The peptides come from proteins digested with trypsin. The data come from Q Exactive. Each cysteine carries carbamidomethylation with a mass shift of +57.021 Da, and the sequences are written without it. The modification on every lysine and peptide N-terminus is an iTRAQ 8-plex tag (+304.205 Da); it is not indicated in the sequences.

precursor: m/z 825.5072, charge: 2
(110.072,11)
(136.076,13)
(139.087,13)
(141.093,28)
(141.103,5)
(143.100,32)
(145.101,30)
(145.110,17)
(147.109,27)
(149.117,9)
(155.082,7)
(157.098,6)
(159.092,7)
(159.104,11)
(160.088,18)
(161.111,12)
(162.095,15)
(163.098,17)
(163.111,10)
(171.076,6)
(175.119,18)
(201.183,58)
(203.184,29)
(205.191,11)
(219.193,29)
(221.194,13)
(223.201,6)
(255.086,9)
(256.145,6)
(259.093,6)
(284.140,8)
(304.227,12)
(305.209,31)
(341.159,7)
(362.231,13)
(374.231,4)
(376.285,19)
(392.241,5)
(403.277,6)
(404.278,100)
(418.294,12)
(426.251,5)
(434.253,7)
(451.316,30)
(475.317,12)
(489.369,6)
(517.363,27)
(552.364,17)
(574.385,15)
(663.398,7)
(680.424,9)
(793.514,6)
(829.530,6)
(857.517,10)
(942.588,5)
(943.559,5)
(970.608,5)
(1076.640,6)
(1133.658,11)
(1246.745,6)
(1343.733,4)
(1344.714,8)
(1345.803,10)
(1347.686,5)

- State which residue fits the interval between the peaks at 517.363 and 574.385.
  Delta = 57.022; match: glycine (G) (residue mass 57.021).

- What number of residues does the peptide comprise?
  9 residues.

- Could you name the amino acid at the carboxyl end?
  K, that is, lysine.

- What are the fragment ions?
  404.28 b1 | 451.32 y1 | 517.36 b2 | 376.29 a1 | 552.36 y2 | 574.39 b3 | 1133.66 y7 | 857.52 b5 | 680.42 y3 | 341.16 int. GPW | 663.40 y3-NH3 | 159.09 imm. W | 1246.75 y8 | 489.37 a2 | 793.51 y4 | 1076.64 y6 | 970.61 b6

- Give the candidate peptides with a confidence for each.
  VIGPWIQTK
Estimated probability: 0.99

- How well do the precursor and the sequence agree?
  Against the calculated m/z of 825.5136, the error is -7.7 ppm.